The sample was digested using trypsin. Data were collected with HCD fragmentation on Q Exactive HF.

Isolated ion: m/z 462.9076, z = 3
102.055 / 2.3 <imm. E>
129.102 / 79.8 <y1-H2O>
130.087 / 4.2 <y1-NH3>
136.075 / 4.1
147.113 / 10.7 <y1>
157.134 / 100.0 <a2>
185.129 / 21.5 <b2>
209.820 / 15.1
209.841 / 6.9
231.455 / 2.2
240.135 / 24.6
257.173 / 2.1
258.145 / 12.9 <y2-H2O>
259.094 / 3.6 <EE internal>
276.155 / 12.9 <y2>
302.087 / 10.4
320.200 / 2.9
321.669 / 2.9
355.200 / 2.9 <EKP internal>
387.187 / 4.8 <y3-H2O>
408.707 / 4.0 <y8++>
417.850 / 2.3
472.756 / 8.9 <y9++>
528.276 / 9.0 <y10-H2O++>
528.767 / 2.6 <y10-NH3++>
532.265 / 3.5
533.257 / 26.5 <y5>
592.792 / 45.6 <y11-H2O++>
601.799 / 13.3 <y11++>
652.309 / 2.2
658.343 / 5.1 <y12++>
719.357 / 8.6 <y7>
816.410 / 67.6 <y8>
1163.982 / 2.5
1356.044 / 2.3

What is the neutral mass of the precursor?
The expression (m/z − 1.00728) × 3 evaluates to 1385.701 Da.

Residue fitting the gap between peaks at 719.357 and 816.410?
They sit 97.053 apart, and that matches proline (P) (residue mass 97.053).

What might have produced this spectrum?
ALEEKPSVAGEEK (confident)

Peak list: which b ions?
b2.

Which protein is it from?
30S ribosomal protein S1 (BSQ49_06375, A0A3S6QPJ1, Liquorilactobacillus hordei), residues 356 to 368.